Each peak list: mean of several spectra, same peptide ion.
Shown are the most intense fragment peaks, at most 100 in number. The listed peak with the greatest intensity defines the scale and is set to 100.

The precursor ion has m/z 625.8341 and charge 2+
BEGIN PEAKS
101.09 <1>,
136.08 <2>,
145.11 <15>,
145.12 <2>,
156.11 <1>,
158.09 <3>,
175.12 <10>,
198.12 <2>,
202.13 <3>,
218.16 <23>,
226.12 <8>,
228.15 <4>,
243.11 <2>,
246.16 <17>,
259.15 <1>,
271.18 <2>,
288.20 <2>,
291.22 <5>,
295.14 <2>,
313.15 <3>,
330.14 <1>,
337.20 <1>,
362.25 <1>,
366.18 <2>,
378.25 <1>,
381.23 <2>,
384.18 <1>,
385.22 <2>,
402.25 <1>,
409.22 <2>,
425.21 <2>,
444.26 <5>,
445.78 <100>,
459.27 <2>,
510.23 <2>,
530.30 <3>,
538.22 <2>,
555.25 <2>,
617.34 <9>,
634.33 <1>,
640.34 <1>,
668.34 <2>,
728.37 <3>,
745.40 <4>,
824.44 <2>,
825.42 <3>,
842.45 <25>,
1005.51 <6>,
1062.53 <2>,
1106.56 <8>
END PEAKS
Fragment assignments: y1+ +R (175.12), y2+ +I (288.20), y3+ +N (402.25), y4+ +G (459.27), y5+ +A (530.30), y6+ +S (617.34), y7+ +Q (745.40), y8+ +P (842.45), y9+ +Y (1005.51), b1+ +[iTRAQ4plex]-T (246.16), b2+ +Y (409.22), b4+ +PQ (634.33), y1-NH3+ (158.09), y2-NH3+ (271.18), y3-NH3+ (385.22), y7-NH3+ (728.37), y8-H2O+ (824.44), y8-NH3+ (825.42), a1+ (218.16), a2+ (381.23), int PQ-CO (198.12), int PQ (226.12), int AGN (243.11), int PQS-H2O (295.14), int PQS (313.15), int SAGN (330.14), int PQSA (384.18), int PQSAGN (555.25), Y immonium (136.08), whole tag (145.11)
Rank 1: [iTRAQ4plex]-TYPQSAGNIR
Estimated confidence: 0.99
PTMs: an iTRAQ 4-plex tag on the N-terminus | Calculated mass: 1249.6537 Da | Intensity explained: 52% | Cleavages seen: 9 of 9 | Protein: Eukaryotic translation initiation factor 5A-2 (ELF5A-2, Q93VP3) | Residues: 18-27 | Species: Arabidopsis thaliana

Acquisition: Sample organism: Arabidopsis thaliana. Fragmentation by HCD.